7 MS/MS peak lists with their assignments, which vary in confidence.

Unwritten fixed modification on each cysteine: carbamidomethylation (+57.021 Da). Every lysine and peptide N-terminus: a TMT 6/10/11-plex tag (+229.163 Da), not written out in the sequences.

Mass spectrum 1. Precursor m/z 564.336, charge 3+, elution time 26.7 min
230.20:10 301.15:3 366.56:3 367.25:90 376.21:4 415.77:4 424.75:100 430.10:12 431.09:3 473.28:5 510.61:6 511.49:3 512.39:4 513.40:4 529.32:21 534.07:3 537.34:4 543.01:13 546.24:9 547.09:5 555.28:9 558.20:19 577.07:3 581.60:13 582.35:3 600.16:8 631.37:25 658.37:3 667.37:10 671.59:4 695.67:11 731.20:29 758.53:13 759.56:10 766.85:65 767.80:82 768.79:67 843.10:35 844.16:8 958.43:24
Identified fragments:
| m/z | ion |
|---|---|
| 301.15 | b(1) |
| 367.25 | y(2) 2+ |
| 376.21 | y(1) |
| 424.75 | y(3) 2+ |
| 430.10 | b(2) |
| 431.09 | b(2) isotope |
| 510.61 | y(5) 2+ |
| 529.32 | b(3) |
| 537.34 | y(6)-H2O 2+ |
| 546.24 | y(6) 2+ |
| 558.20 | precursor-H2O 3+ |
| 581.60 | y(7) 2+ |
| 600.16 | b(4) |
| 631.37 | y(8) 2+ |
| 658.37 | b(9) 2+ |
| 695.67 | y(9) 2+ |
| 843.10 | b(7) |
| 844.16 | b(7) isotope |
| 958.43 | b(8) |
Shortlist: {"AEVAAGDDKK": "secure, 99%"}
Calculated monoisotopic mass: 1689.9870 Da; Share of listed intensity explained: 53%; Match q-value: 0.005; Protein match: 14-3-3 protein zeta/delta (Ywhaz, P63101)

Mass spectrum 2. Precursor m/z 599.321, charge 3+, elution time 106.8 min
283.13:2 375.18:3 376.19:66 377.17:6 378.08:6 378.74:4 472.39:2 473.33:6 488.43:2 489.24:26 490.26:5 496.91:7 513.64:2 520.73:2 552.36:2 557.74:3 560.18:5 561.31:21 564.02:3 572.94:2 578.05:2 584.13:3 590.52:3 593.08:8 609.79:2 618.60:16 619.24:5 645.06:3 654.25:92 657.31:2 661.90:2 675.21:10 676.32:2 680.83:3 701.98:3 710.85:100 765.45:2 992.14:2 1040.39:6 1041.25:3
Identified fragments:
| m/z | ion |
|---|---|
| 376.19 | y(1) |
| 377.17 | y(1) isotope |
| 489.24 | y(2) |
| 490.26 | y(2) isotope |
| 496.91 | b(7) 2+ |
| 552.36 | b(8)-H2O 2+ |
| 560.18 | y(3) |
| 561.31 | b(8) 2+ or b(3) |
| 593.08 | precursor-H2O 3+ |
| 618.60 | y(9) 2+ or b(9) 2+ |
| 654.25 | b(10) 2+ |
| 657.31 | y(4)-H2O |
| 675.21 | y(4) |
| 676.32 | y(4) isotope |
| 710.85 | b(11) 2+ |
Shortlist: {"DTDGFNLEDALK": "secure, 99%"}
Calculated monoisotopic mass: 1794.9405 Da; Share of listed intensity explained: 83%; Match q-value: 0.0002; Protein match: CD99 antigen-like protein 2 (Cd99l2, Q8BIF0)

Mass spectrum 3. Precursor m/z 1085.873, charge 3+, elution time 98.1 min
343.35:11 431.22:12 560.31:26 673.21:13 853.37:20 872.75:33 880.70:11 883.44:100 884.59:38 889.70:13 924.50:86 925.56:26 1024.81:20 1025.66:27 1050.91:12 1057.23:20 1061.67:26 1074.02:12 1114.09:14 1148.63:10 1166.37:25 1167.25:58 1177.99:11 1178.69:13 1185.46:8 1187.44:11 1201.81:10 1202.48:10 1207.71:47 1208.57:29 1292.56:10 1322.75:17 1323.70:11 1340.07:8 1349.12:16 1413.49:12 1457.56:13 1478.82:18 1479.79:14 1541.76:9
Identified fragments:
| m/z | ion |
|---|---|
| 343.35 | b(1) |
| 431.22 | y(3) |
| 560.31 | y(4) |
| 673.21 | y(5) |
| 853.37 | b(6) |
| 883.44 | y(7) |
| 884.59 | y(7) isotope |
| 889.70 | y(15) 2+ |
| 924.50 | b(7) |
| 925.56 | b(7) isotope |
| 1024.81 | y(18) 2+ |
| 1114.09 | b(20)-H2O 2+ |
| 1166.37 | y(21) 2+ |
| 1177.99 | b(21)-H2O 2+ |
| 1185.46 | y(10) |
| 1187.44 | b(21) 2+ |
| 1202.48 | y(22) 2+ |
| 1207.71 | b(10) |
| 1208.57 | b(10) isotope |
| 1292.56 | b(23) 2+ |
| 1322.75 | b(11) |
| 1323.70 | b(11) isotope |
| 1349.12 | b(24) 2+ |
| 1413.49 | b(25) 2+ |
| 1457.56 | y(27) 2+ |
| 1478.82 | b(13) |
| 1479.79 | b(13) isotope |
Shortlist: {"LPPSTQAPSVN(deam)GVCTDTDSSQPLLEQQR": "favoured, 75%", "none of these": "outside chance, 25%"}

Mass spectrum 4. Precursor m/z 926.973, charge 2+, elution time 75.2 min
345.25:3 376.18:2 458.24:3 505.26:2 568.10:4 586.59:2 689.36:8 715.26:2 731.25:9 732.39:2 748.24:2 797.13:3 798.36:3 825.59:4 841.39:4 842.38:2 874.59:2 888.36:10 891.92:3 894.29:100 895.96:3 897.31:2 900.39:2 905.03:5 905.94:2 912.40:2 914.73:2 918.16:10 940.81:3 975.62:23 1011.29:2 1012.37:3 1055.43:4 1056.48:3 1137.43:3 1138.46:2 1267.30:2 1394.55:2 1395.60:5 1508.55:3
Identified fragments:
| m/z | ion |
|---|---|
| 345.25 | b(1) |
| 376.18 | y(1) |
| 458.24 | b(2) |
| 505.26 | y(2) |
| 841.39 | b(6) |
| 842.38 | b(6) isotope |
| 894.29 | y(5)-H2O |
| 912.40 | y(5) |
| 1011.29 | y(6) |
| 1055.43 | b(8) |
| 1394.55 | y(10) |
Shortlist: {"DLPNGDVDEYEK selected as M+1": "secure, 99%"}
Calculated monoisotopic mass: 1850.9304 Da; Share of listed intensity explained: 50%; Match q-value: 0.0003; Protein match: ATP-dependent RNA helicase DDX50 (Ddx50, Q99MJ9)

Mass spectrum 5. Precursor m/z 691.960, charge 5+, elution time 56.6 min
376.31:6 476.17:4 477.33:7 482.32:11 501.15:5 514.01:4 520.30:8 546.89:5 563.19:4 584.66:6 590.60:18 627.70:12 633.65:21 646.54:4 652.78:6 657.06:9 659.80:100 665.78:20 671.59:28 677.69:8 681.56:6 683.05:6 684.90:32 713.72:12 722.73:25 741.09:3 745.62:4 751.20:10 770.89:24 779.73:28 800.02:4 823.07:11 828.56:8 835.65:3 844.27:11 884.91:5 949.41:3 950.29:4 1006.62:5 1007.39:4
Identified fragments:
| m/z | ion |
|---|---|
| 376.31 | y(1) |
| 477.33 | y(2) |
| 677.69 | b(11) 2+ |
| 722.73 | y(9) 2+ |
| 751.20 | y(10) 2+ |
| 779.73 | y(11) 2+ |
| 800.02 | b(14) 2+ |
| 823.07 | b(21) 3+ |
| 828.56 | b(15) 2+ |
| 844.27 | y(12) 2+ |
| 884.91 | b(16) 2+ |
| 949.41 | b(17) 2+ |
| 1006.62 | b(19) 2+ |
Shortlist: {"GDLNHEGDANTSGTGLEGGPKPTDAQTK selected as M+1": "probable, 90%"}
Calculated monoisotopic mass: 3453.7581 Da; Share of listed intensity explained: 27%; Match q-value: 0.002; Protein match: Tether containing UBX domain for GLUT4 (Aspscr1, Q8VBT9)

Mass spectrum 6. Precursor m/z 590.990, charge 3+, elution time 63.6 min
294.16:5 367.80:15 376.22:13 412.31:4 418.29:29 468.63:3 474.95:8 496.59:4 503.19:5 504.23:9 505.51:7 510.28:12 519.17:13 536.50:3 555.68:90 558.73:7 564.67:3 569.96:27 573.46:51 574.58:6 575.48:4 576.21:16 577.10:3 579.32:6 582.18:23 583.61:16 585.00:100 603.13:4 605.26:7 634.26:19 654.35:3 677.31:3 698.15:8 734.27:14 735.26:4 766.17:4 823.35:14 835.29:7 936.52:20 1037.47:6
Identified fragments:
| m/z | ion |
|---|---|
| 294.16 | y(3) 2+ |
| 367.80 | y(4) 2+ |
| 376.22 | y(1) |
| 412.31 | b(5) 2+ |
| 418.29 | y(5) 2+ |
| 468.63 | b(6) 2+ |
| 474.95 | y(6) 2+ |
| 503.19 | y(7) 2+ |
| 504.23 | y(2) |
| 510.28 | b(7)-H2O 2+ |
| 519.17 | b(7) 2+ |
| 576.21 | y(8)-H2O 2+ or y(8)-NH3 2+ |
| 583.61 | b(8)-H2O 2+ |
| 603.13 | b(3) |
| 634.26 | b(9) 2+ |
| 734.27 | y(4) |
| 735.26 | y(4) isotope |
| 766.17 | b(4) |
| 823.35 | b(5) |
| 835.29 | y(5) |
| 936.52 | b(6) |
| 1037.47 | b(7) |
Shortlist: {"VCNYGLTFT(-h2o)QK": "favoured, 75%", "none of these": "outside chance, 25%"}

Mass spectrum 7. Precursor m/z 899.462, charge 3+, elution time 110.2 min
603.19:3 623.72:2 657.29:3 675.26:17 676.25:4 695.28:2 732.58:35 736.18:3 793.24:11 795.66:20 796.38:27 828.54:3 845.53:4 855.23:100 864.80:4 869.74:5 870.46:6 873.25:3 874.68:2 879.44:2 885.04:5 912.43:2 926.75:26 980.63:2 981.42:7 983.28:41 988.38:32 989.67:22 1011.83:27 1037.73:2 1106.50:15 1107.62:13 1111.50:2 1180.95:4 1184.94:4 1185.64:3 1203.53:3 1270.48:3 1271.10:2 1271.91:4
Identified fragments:
| m/z | ion |
|---|---|
| 657.29 | b(4) |
| 736.18 | y(6) |
| 793.24 | b(18) 3+ |
| 796.38 | b(12) 2+ |
| 855.23 | y(14) 2+ |
| 873.25 | b(6) |
| 912.43 | y(15) 2+ |
| 988.38 | b(7) |
| 1011.83 | y(17)-NH3 2+ or y(17)-H2O 2+ |
| 1106.50 | y(9) |
| 1107.62 | y(9) isotope |
| 1203.53 | y(10)-H2O |
Shortlist: {"VTNLSEDTRETDLQELFRPFG": "probable, 85%", "none of these": "outside chance, 15%"}
Calculated monoisotopic mass: 2695.3656 Da; Share of listed intensity explained: 50%; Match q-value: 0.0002; Protein match: Eukaryotic translation initiation factor 3 subunit G (Eif3g, Q9Z1D1)

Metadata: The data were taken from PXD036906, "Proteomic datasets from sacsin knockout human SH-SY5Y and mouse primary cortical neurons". Material from Mus musculus was analysed. Cleaved with trypsin. Fragmented using CID. The fragment scans are low resolution (about ±0.5 m/z).